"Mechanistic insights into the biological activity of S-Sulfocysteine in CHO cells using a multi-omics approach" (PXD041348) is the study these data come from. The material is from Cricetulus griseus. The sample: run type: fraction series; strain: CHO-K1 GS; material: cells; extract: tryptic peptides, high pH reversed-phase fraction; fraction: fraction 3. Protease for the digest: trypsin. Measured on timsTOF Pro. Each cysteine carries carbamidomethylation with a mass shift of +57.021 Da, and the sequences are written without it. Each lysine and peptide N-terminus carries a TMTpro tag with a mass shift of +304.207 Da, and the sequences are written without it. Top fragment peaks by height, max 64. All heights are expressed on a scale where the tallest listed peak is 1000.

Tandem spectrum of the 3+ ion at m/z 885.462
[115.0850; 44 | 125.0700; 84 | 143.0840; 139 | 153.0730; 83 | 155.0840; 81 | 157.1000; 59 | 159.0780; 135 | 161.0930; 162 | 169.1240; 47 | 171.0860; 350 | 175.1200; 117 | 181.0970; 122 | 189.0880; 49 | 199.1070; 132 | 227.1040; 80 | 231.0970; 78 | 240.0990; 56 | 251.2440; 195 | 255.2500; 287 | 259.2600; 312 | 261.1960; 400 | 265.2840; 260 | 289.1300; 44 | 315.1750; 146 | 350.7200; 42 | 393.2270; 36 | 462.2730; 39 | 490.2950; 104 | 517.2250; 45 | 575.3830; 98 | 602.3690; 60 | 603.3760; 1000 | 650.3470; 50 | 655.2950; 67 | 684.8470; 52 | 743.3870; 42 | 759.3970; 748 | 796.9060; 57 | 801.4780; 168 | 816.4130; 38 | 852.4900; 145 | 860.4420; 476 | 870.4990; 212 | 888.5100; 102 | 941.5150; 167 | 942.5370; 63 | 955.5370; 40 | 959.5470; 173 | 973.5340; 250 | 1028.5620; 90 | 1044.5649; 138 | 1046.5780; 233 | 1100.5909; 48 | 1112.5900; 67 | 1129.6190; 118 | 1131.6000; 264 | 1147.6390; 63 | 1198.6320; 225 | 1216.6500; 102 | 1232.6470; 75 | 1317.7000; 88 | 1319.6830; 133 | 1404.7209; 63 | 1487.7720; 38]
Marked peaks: y1+ +R = 175.1200; y7+ = 759.3970; y8+ +T = 860.4420; y9+ +L = 973.5340; y10+ +A = 1044.5649; y11+ +S = 1131.6000; y12+ +T = 1232.6470; y13+ +S = 1319.6830; b2+ +AN = 490.2950; b3+ +L = 603.3760; b5+ +PT = 801.4780; b6+ +S = 888.5100; b7+ +A = 959.5470; b8+ +S = 1046.5780; b9+ +T = 1147.6390; b6-H2O+ = 870.4990; b8-H2O+ = 1028.5620; b9-H2O+ = 1129.6190; b10-H2O+ = 1216.6500; b11-H2O+ = 1317.7000; b12-H2O+ = 1404.7209; a3+ = 575.3830; int SA = 159.0780; int TS-CO = 161.0930; int PT-H2O = 181.0970; int TS = 189.0880; int PT = 199.1070; int PE = 227.1040; int ET = 231.0970
Match: ANLPTSASTSTSTSALTPETLGSR
ID confidence: firm
PTMs: only the fixed ones
Chemical formula: C104[13C]7H189N29[15N]2O43
Calculated mass: 2653.3731 Da
Explained intensity: 59%
Residues whose order the peaks leave open: A1-N2, P4-T5, S10-T11, P18-S23